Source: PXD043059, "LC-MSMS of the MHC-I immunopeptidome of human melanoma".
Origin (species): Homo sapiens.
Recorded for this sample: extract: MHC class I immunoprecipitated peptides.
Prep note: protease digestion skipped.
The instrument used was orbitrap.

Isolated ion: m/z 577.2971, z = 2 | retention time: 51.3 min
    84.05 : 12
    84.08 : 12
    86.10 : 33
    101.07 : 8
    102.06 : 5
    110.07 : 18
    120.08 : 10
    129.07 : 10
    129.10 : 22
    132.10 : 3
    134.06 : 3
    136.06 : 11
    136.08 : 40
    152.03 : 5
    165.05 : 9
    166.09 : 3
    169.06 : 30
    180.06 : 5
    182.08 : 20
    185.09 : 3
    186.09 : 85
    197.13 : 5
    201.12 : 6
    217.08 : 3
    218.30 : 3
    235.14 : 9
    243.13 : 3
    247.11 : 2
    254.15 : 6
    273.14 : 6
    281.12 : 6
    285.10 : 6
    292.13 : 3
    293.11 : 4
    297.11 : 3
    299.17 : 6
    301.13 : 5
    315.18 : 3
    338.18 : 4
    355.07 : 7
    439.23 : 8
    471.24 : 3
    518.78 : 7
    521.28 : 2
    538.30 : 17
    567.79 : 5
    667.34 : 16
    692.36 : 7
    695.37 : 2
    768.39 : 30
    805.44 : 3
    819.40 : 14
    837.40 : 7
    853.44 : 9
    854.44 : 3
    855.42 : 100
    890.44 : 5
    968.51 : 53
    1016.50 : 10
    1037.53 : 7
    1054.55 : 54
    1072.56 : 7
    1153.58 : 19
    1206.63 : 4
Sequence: GQISTEVTRY
Estimated confidence: confident, 99%
Molecular formula: C49H80N14O18
Theoretical neutral mass: 1152.5775 Da
Error: +1.9 ppm
Bond coverage: 8 of 9
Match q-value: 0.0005
Protein: Protein tweety homolog 2 (TTYH2, Q9BSA4)
Position in protein: 287-296
Taxon: Homo sapiens
Precursor neutral mass: 1152.580 Da
Residues whose order the peaks leave open: G1-Q2
Assignments:
84.05 imm E-H2O
86.10 imm L/I
101.07 imm Q
102.06 imm E
136.08 imm Y
169.06 b(2)-NH3
182.08 y(1)
186.09 b(2)
201.12 int. IS
299.17 b(3)
338.18 y(2)
439.23 y(3)
521.28 y(4)-NH3
538.30 y(4)
667.34 y(5)
768.39 y(6)
837.40 y(7)-H2O
855.42 y(7)
968.51 y(8)
1153.58 prec